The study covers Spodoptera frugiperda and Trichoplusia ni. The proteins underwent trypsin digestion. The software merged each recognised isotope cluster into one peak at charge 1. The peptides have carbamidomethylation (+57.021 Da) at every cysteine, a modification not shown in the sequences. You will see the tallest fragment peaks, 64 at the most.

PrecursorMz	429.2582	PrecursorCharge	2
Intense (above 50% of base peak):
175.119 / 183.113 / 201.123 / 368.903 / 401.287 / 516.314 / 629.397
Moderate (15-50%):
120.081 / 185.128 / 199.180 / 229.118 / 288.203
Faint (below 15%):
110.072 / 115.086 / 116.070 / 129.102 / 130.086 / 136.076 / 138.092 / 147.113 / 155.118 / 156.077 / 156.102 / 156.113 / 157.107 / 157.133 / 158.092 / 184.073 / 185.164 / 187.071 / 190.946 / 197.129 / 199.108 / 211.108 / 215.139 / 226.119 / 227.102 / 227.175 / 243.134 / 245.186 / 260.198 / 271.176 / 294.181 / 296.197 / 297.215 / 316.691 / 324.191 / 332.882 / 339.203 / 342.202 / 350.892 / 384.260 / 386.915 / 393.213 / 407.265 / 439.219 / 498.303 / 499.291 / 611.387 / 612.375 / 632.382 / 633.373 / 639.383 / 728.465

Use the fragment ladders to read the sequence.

The precursor at m/z 429.2582 with charge 2+ has a neutral mass of 856.502 Da.

y series, reading in from the C-terminus, initial value water plus a proton (19.018):
y1 175.119: +156.101 = R
y2 288.203: +113.084 = L/I
y3 401.287: +113.084 = L/I
y4 516.314: +115.027 = D
y5 629.397: +113.083 = L/I
y6 728.465: +99.068 = V
Remaining mass between the last y ion and MH+: 129.04 = E

Starting from a proton (1.007), the b series reads from the N-terminus:
b2 229.118: +228.111 = perhaps D + L/I, or E + V, or M + P (order unknown)
b3 342.202: +113.084 = L/I

Result: EVLDLIR, 856.502 Da (calculated). Telling L from I takes more than these masses.

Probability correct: 0.90
Other possibilities: EVIDLLR, probability 0.05
Ion assignments, taking the likeliest candidate:
* 157.107 = y(1)-H2O
* 158.092 = y(1)-NH3
* 175.119 = y(1)
* 199.180 = int. LI-CO
* 201.123 = a(2)
* 211.108 = b(2)-H2O
* 227.175 = int. LI
* 229.118 = b(2)
* 271.176 = y(2)-NH3
* 288.203 = y(2)
* 324.191 = b(3)-H2O
* 342.202 = b(3)
* 384.260 = y(3)-NH3
* 401.287 = y(3)
* 439.219 = b(4)-H2O
* 498.303 = y(4)-H2O
* 499.291 = y(4)-NH3
* 516.314 = y(4)
* 611.387 = y(5)-H2O
* 612.375 = y(5)-NH3
* 629.397 = y(5)
* 728.465 = y(6)